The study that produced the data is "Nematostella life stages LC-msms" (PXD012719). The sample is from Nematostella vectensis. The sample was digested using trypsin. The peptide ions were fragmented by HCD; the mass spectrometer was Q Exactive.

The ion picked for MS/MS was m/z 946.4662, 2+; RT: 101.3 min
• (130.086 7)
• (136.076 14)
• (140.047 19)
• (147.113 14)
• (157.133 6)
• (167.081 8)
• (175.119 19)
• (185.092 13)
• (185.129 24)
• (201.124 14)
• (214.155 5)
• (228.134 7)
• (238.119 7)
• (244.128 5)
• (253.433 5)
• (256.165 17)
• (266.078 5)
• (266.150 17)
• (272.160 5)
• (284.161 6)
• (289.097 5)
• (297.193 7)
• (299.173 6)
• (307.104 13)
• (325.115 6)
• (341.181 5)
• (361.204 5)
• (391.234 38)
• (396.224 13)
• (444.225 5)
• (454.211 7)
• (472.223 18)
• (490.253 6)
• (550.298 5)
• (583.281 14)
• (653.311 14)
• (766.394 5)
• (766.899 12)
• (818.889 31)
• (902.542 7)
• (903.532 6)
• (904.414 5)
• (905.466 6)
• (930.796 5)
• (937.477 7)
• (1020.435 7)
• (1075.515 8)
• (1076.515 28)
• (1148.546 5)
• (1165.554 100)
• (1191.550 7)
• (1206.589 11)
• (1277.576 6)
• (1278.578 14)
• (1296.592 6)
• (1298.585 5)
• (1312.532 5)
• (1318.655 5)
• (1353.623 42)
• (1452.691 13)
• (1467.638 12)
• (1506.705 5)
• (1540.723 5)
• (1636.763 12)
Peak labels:
147.113  y1 +K
361.204  y3 +VD
490.253  y4 +E
653.311  y5 +Y
766.394  y6 +L
1165.554  y10
583.281  y10^2
1296.592  y11 +M
1353.623  y12 +G
1452.691  y13 +V
1636.763  y15 +PS
818.889  y15^2
185.129  b2 +IA
256.165  b3 +A
130.086  y1-NH3
244.128  y2-H2O
1148.546  y10-NH3
1278.578  y11-H2O
157.133  a2
937.477  p-H2O^2
167.081  int(PS-H2O)
185.092  int(PS)
266.150  int(PSV-H2O)
284.161  int(PSV)
341.181  int(PSVG)
472.223  int(PSVGM)
136.076  Y immonium
Assignment: IAAPSVGMPC[Carbamidomethyl]AALYEVDK
Certainty: almost certain, 99%
PTMs: carbamidomethylation on C10; Elemental formula: C83H134N20O26S2; Calculated mass: 1890.9220 Da; Mass error: -2.2 ppm; Intensity explained: 56%; Taxon: Nematostella vectensis